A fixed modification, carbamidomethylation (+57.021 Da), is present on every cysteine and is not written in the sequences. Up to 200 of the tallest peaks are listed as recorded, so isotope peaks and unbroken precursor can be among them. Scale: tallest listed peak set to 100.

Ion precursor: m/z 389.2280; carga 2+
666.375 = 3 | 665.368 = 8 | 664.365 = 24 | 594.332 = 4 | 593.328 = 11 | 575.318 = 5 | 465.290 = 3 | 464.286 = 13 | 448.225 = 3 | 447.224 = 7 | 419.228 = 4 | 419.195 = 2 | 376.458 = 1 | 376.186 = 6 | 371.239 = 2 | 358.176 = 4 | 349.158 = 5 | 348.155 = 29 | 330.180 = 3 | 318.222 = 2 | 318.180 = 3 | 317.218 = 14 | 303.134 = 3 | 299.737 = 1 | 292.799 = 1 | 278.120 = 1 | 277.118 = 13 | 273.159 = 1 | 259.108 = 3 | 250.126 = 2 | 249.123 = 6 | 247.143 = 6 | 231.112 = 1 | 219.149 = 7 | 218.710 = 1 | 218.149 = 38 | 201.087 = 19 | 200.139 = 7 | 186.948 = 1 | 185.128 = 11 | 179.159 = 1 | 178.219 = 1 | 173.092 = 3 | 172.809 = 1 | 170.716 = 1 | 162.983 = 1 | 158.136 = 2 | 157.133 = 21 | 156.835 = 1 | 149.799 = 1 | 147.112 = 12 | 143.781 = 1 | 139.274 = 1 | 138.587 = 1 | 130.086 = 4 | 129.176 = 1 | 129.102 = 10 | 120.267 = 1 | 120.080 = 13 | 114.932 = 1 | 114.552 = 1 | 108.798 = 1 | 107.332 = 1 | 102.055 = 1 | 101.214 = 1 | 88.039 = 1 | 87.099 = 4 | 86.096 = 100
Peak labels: 86.096 [immonium L/I] | 87.099 [immonium L/I 13C] | 102.055 [immonium E] | 120.080 [immonium F] | 129.102 [y1-H2O+] | 130.086 [y1-NH3+] | 147.112 [y1+] | 157.133 [a2+] | 158.136 [a2+ 13C] | 173.092 [internal AE-CO] | 185.128 [b2+] | 200.139 [y2-H2O+] | 201.087 [internal AE] | 218.149 [y2+] | 219.149 [internal FV-CO] | 247.143 [internal FV] | 249.123 [internal EF-CO] | 250.126 [internal EF-CO 13C] | 259.108 [internal EF-H2O] | 277.118 [internal EF] | 278.120 [internal EF 13C] | 317.218 [y3+] | 318.180 [internal FVA] | 318.222 [y3+ 13C] | 348.155 [internal AEF] | 349.158 [internal AEF 13C] | 358.176 [internal EFV-H2O] | 376.186 [internal EFV] | 447.224 [internal AEFV] | 448.225 [internal AEFV 13C] | 464.286 [y4+] | 465.290 [y4+ 13C] | 575.318 [y5-H2O+] | 593.328 [y5+] | 594.332 [y5+ 13C] | 664.365 [y6+] | 665.368 [y6+ 13C] | 666.375 [y6+ 13C2]
Assignment: IAEFVAK
Assignment confidence: 99%
Alternative assignments: n/a
Formula: C37H60N8O10 | Calculated monoisotopic mass: 776.4432 Da | Intensity explained: 91%

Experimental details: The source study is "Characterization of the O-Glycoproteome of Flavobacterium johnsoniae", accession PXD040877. The sample originates from Flavobacterium johnsoniae UW101. Sample conditions: strain: UW101; extract: SDS-PAGE gel bands, trypsin digest. The peptides result from digestion with trypsin. These spectra were measured on Orbitrap Fusion Lumos.